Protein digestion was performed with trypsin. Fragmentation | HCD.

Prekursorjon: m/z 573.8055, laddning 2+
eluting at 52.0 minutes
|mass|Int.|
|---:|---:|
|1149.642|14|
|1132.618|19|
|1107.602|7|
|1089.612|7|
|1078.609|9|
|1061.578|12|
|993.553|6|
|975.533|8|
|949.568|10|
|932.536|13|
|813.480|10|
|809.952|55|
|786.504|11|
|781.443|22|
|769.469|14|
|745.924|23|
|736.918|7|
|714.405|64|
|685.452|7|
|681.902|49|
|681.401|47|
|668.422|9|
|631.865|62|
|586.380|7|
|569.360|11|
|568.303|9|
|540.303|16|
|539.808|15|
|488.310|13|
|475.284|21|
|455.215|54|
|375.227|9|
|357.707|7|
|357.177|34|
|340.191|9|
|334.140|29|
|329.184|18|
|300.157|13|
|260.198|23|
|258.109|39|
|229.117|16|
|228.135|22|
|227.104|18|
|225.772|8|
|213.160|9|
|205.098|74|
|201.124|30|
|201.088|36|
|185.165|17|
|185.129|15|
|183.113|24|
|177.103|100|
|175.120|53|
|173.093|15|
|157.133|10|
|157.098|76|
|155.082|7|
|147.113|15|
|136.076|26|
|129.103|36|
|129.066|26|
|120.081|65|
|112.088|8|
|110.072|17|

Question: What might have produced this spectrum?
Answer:
1. GFEVPELDIK | 99%

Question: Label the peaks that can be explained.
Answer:
147.11 → y1
260.20 → y2
375.23 → y3
488.31 → y4
714.41 → y6
357.71 → y6++
813.48 → y7
205.10 → b2
334.14 → b3
129.10 → y1-H2O
177.10 → a2
455.22 → internal EVPE
568.30 → internal PELDI
120.08 → imm F
Likely interfering peptide: VGAEVIAEYTVAALRR [z=3] - b2 157.10, y1 175.12, b3 228.14, b4 357.18, y5 586.38, y6 685.45, y8 949.57, y9 1078.61, y10 1149.64